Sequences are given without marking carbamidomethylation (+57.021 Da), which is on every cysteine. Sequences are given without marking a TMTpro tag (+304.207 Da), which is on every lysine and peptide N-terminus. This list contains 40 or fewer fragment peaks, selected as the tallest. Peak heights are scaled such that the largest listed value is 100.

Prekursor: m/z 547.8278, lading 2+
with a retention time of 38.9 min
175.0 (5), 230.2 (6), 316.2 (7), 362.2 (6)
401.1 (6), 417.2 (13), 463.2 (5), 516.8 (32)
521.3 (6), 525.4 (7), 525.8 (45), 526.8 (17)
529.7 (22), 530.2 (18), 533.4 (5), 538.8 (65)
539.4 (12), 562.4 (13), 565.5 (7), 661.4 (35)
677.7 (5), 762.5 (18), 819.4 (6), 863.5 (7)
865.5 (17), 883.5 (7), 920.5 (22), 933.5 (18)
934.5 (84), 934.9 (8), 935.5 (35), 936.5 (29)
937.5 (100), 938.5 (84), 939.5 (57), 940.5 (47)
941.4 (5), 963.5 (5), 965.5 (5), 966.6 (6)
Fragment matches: 175.0 [y1] | 316.2 [y3-NH3] | 362.2 [b1] | 417.2 [y4-NH3] | 463.2 [b2] | 533.4 [y5] | 538.8 [prec-H2O²⁺] | 562.4 [b3] | 661.4 [b4] | 762.5 [b5] | 819.4 [b6] | 920.5 [b7]
Best hit: GTVVTGTR
Confidence in the match: firm
Mods: only the fixed ones; Chemical formula: C40[13C]7H84N12[15N]2O15; Theoretical neutral mass: 1093.6416 Da; Share of listed intensity explained: 22%; Backbone bonds with an ion: 7 of 7; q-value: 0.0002

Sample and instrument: Sample source (organism): Streptomyces formicae. The sample: material: whole-cell biomass; medium: SFM agar; time: 5 days growth. Protein cleavage by trypsin. Instrument and fragmentation method: Orbitrap Eclipse, CID. Expect fragment mass errors of up to 0.5 m/z.